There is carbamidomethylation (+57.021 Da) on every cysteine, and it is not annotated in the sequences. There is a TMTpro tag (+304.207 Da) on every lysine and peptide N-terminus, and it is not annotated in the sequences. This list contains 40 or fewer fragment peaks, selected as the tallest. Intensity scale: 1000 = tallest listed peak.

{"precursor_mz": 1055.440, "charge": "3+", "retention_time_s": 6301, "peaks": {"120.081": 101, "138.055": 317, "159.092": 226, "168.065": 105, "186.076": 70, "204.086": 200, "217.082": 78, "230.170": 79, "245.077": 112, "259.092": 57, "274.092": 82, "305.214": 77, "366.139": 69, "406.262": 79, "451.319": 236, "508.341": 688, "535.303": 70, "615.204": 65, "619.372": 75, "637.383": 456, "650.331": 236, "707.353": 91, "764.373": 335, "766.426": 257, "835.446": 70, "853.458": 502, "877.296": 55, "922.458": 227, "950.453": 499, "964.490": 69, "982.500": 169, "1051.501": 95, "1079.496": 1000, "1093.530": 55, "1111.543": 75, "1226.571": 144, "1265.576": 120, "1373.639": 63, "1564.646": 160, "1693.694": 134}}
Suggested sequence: TEDGGWEWS(ph)DDEFDEESEEGK
Confidence in the match: secure, 99%
Chemical formula: C120[13C]14H189N26[15N]4O56P
Calculated mass: 3163.2952 Da
Intensity explained: 86%
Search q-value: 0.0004
Observed mass: 3163.298 Da
Order not fixed by the main ion series: S9-E12
Ions assigned:
1079.496 → b7
508.341 → y2
853.458 → y5
950.453 → b6
637.383 → y3
764.373 → b5
766.426 → y4
451.319 → y1
650.331 → b3
922.458 → a6
159.092 → imm(W)
982.500 → y6
1564.646 → b11-H3PO4
1226.571 → y8
1693.694 → b12-H3PO4
1265.576 → b8
245.077 → int. ED
120.081 → imm(F)
1051.501 → a7
707.353 → b4
406.262 → b1
217.082 → int. ES
305.214 → whole tag
1111.543 → y7
619.372 → y3-H2O
535.303 → b2
835.446 → y5-H2O
964.490 → y6-H2O
1373.639 → y9
259.092 → int. EE
1093.530 → y7-H2O

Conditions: The sample was sourced from Rattus norvegicus. Experimental condition: material: hippocampus; time: young adult (8 weeks old at start); extract: phosphopeptide enrichment; tmt mix: ethanol gavage and water gavage rats; fraction: 10. Proteins were cut into peptides with trypsin. MS used: Q Exactive HF.